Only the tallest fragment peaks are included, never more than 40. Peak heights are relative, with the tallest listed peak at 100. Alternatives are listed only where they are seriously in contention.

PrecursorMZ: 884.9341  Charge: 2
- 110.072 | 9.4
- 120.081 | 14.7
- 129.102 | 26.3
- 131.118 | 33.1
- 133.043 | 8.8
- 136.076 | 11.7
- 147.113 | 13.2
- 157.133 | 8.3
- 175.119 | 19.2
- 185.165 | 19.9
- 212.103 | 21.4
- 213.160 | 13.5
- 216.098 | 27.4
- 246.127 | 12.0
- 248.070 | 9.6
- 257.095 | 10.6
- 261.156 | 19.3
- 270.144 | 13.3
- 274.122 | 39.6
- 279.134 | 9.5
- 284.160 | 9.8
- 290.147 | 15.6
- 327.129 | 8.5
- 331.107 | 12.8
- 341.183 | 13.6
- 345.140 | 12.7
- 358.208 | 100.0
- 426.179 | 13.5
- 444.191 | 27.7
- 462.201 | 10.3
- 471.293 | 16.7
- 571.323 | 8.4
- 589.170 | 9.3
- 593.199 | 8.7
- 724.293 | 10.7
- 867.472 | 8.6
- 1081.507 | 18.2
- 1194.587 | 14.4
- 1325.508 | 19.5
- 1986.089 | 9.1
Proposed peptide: LC[+57.0215]STIISC[+57.0215]FSEIPNK, 0.99
Mods: carbamidomethylation on C2 and carbamidomethylation on C8
Theoretical neutral mass: 1767.8535 Da
Precursor error: +0.1 ppm
Backbone bonds with an ion: 8 of 14
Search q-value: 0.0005
Measured neutral mass: 1767.854 Da
What each peak is: y1 147.113, y2 261.156, y3 358.208, y4 471.293, y9 1081.507, y10 1194.587, b2 274.122, b4 462.201, y1-H2O 129.102, y3-NH3 341.183, b4-H2O 444.191, a2 246.127, internal PN 212.103, internal C[+57.0215]S 248.070, imm F 120.081, imm C(cam) 133.043

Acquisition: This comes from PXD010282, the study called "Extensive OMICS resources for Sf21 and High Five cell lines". The study's record names Spodoptera frugiperda and Trichoplusia ni. Experimental condition: strain: Sf21; material: cells; extract: tryptic peptides, high pH reversed-phase prefractionated; method: MaxQuant Andromeda peak list, HCD FTMS. Protease: trypsin. Fragment peaks have been charge-reduced to 1+ wherever their charge could be determined.